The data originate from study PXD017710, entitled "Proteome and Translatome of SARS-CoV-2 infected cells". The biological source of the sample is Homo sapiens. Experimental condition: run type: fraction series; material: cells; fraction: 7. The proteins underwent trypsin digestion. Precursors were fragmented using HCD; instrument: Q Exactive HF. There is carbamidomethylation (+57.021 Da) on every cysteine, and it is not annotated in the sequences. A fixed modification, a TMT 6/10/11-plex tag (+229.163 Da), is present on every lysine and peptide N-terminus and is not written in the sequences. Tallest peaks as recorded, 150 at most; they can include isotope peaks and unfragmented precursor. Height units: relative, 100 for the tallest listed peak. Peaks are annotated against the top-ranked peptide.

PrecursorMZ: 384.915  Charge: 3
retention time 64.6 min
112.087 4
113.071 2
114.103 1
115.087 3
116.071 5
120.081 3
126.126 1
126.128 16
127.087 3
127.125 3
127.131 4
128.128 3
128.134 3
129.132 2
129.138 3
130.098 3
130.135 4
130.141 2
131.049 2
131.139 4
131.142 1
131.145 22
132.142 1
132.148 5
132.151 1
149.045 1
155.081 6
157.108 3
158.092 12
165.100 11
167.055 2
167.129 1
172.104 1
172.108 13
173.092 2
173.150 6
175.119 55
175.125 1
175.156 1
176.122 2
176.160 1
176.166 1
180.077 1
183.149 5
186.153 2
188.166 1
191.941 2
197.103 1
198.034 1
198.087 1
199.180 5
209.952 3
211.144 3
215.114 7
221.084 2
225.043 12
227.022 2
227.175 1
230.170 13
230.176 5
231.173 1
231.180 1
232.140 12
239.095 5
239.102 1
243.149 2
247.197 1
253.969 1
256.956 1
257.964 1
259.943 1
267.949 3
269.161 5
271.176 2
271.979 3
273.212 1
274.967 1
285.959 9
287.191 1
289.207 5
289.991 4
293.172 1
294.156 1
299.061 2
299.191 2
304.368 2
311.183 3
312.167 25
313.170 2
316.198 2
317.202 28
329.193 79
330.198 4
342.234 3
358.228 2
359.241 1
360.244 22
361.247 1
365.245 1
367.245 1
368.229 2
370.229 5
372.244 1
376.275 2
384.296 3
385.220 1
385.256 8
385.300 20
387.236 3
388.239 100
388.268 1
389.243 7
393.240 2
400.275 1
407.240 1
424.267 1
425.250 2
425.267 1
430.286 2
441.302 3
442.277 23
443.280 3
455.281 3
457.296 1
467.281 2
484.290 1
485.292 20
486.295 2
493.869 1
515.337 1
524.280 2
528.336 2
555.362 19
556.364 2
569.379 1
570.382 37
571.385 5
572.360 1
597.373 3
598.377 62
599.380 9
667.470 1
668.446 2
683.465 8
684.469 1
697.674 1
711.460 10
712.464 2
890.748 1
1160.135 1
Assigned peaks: 175.119 y1, 232.140 y2, 329.193 y3, 165.100 y3 2+, 442.277 y4, 555.362 y5, 668.446 y6, 317.202 b1, 388.239 b2, 485.292 b3, 598.377 b4, 711.460 b5, 157.108 y1-H2O, 158.092 y1-NH3, 215.114 y2-NH3, 311.183 y3-H2O, 312.167 y3-NH3, 424.267 y4-H2O, 425.250 y4-NH3, 370.229 b2-H2O, 467.281 b3-H2O, 289.207 a1, 360.244 a2, 457.296 a3, 570.382 a4, 683.465 a5, 127.087 int PG-CO, 155.081 int PG, 183.149 int PL-CO, 199.180 int LL-CO, 211.144 int PL, 227.175 int LL, 112.087 immonium R-NH3, 230.170 intact tag, 126.126 tag reporter, 126.128 tag reporter, 127.125 tag reporter, 127.131 tag reporter, 128.128 tag reporter, 128.134 tag reporter, 129.132 tag reporter, 129.138 tag reporter, 130.135 tag reporter, 130.141 tag reporter, 131.139 tag reporter, 131.142 tag reporter, 131.145 tag reporter, 132.142 tag reporter iso1, 132.148 tag reporter iso1, 176.122 y1 iso1, 231.173 intact tag iso1, 313.170 y3-NH3 iso1, 330.198 y3 iso1, 361.247 a2 iso1, 389.243 b2 iso1, 443.280 y4 iso1, 486.295 b3 iso1, 556.364 y5 iso1, 571.385 a4 iso1, 599.380 b4 iso1, 684.469 a5 iso1, 712.464 b5 iso1
Match: SAPLLLPGR
Confidence in the match: very high, 99%
Next best: n/a
Modified residues: only the fixed ones; Elemental formula: C50[13C]4H94N13[15N]O13; Theoretical neutral mass: 1151.7229 Da; Intensity explained: 77%; Bond coverage: 8 of 8; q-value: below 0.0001; Source protein: NAD(P) transhydrogenase, mitochondrial (NNT, Q13423); Protein's organism: Homo sapiens; Precursor neutral mass: 1151.723 Da; Order not shown by the fragments: none